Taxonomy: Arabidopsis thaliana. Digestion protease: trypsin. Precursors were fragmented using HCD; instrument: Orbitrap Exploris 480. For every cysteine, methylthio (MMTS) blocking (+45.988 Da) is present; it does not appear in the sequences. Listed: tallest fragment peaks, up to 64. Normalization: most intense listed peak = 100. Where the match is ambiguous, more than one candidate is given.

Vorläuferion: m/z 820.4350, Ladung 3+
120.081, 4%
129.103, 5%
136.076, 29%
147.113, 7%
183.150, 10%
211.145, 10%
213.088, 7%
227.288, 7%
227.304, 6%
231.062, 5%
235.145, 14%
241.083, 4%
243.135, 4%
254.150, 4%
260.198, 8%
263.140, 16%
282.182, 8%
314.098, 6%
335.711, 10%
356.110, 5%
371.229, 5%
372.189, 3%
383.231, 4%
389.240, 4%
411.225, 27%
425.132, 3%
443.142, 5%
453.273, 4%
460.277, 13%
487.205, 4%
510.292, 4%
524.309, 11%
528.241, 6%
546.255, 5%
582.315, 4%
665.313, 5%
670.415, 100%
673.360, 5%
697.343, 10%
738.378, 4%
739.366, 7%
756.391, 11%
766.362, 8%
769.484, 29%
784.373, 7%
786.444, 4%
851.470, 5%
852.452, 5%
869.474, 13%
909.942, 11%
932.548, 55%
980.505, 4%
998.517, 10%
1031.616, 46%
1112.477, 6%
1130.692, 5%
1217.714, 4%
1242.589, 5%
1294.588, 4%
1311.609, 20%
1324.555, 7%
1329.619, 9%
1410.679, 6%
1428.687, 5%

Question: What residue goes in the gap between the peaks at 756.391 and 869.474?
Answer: Gap 113.083: leucine or isoleucine (L/I), residue mass 113.084.

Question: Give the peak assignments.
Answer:
147.113  y1+ +K
260.198  y2+ +I
389.240  y3+ +E
460.277  y4+ +A
670.415  y6+ +PI
335.711  y6++
769.484  y7+ +V
932.548  y8+ +Y
1031.616  y9+ +V
1130.692  y10+ +V
1217.714  y11+ +S
372.189  b4+
546.255  b6+ +SS
756.391  b8+ +PL
869.474  b9+ +L
998.517  b10+ +E
1242.589  b12+ +ED
1329.619  b13+ +S
1428.687  b14+ +V
129.103  y1-H2O+
371.229  y3-H2O+
528.241  b6-H2O+
738.378  b8-H2O+
739.366  b8-NH3+
851.470  b9-H2O+
980.505  b10-H2O+
1311.609  b13-H2O+
1410.679  b14-H2O+
183.150  internal PL-CO
211.145  internal PL
235.145  internal VY-CO
243.135  internal LE
263.140  internal VY
282.182  internal PIA
411.225  internal PIAE
453.273  internal PLLE
487.205  internal LEED
524.309  internal PIAEI
582.315  internal PLLEE
697.343  internal PLLEED
136.076  Imm-Y

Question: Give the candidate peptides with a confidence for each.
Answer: LGNSSSPLLEEDSVVYVPIAEIK (99%)

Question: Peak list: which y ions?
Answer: y1, y2, y3, y4, y6, y7, y8, y9, y10 and y11.

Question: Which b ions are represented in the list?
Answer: b4, b6, b8, b9, b10, b12, b13 and b14.

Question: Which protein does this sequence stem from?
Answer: Pathogenesis-related homeodomain protein (PRH, P48785), residues 771 to 793; number of other genes with the same peptide: 3.